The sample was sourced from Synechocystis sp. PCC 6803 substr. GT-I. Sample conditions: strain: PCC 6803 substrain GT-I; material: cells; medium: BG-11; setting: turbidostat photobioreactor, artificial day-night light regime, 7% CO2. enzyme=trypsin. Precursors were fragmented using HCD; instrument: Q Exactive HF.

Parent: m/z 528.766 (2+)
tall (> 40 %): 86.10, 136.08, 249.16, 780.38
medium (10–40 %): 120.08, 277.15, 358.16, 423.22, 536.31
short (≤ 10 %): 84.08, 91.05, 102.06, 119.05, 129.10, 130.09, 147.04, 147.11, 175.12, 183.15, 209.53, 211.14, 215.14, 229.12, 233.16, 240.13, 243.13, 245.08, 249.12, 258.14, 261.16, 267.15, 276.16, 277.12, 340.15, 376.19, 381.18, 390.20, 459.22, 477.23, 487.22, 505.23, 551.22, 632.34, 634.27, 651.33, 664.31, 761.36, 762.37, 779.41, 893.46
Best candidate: YIEDLFEK
Conf.: high
Alternatives: none
Formula: C50H73N9O16 | Calculated monoisotopic mass: 1055.5175 Da | Backbone bonds with an ion: 7 of 7 | Protein match: Glutamate--ammonia ligase (glnN, P77970) | Location: 573-580 | Protein's organism: Synechocystis sp. | Neutral mass: 1055.517 Da | Order not fixed by the main ion series: none
Peak labels: 147.11 y1+, 276.16 y2+, 423.22 y3+, 536.31 y4+, 651.33 y5+, 780.38 y6+, 893.46 y7+, 277.15 b2+, 129.10 y1-H2O+, 130.09 y1-NH3+, 258.14 y2-H2O+, 762.37 y6-H2O+, 249.16 a2+, 215.14 int. IE-CO, 229.12 int. DL, 233.16 int. LF-CO, 243.13 int. IE, 245.08 int. ED, 249.12 int. FE-CO, 261.16 int. LF, 277.12 int. FE, 340.15 int. IED-H2O, 358.16 int. IED, 376.19 int. DLF, 390.20 int. LFE, 505.23 int. EDLF, 84.08 K-NH3 immonium, 86.10 L/I immonium, 102.06 E immonium, 120.08 F immonium, 136.08 Y immonium